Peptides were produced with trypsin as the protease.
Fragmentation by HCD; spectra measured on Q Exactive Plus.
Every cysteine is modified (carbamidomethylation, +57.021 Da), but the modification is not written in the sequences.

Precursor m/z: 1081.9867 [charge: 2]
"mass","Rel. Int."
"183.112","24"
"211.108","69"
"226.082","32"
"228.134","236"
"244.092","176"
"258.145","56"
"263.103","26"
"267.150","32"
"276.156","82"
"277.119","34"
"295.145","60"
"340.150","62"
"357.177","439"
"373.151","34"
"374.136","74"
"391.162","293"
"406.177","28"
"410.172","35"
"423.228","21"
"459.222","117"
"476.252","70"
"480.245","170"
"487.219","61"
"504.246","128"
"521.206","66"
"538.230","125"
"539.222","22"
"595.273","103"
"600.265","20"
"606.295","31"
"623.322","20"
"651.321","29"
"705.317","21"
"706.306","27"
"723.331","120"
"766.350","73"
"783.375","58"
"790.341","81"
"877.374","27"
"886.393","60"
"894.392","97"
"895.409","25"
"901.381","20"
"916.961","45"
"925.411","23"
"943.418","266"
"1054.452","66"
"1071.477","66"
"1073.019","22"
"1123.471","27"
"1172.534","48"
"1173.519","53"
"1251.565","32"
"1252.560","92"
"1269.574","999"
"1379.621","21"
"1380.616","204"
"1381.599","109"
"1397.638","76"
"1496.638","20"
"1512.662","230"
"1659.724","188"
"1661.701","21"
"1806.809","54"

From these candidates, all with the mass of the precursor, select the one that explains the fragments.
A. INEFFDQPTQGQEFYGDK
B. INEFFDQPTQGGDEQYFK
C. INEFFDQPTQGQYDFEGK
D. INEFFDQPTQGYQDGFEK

(D)
Matched ions (b and y): 15 for A, 15 for B, 17 for C and 20 for D.

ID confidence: secure, 99%
Fragment annotation: y11+ 1269.574 | b3+ 357.177 | internal NEF 391.162 | y8+ 943.418 | b2+ 228.134 | y13+ 1512.662 | y12-NH3+ 1380.616 | y14+ 1659.724 | internal NE 244.092 | y4+ 480.245 | b4+ 504.246 | internal NEFF 538.230 | y6+ 723.331 | y5+ 595.273 | b7+ 894.392 | y11-NH3+ 1252.560 | y2+ 276.156 | y12+ 1397.638 | b6+ 766.350 | a4+ 476.252 | b2-NH3+ 211.108 | y9+ 1071.477 | y9-NH3+ 1054.452 | b3-NH3+ 340.150 | b4-NH3+ 487.219 | internal FF 295.145 | y7+ 886.393 | y2-H2O+ 258.145 | y15+ 1806.809 | y10+ 1172.534 | internal FFD 410.172 | internal NEF-H2O 373.151 | internal EF 277.119 | internal NE-H2O 226.082 | y11-H2O+ 1251.565 | internal FF-CO 267.150 | b5+ 651.321 | y6-NH3+ 706.306 | b7-NH3+ 877.374 | internal FD 263.103 | y8-H2O+ 925.411 | y6-H2O+ 705.317 | y3+ 423.228 | y12-H2O+ 1379.621 | a5+ 623.322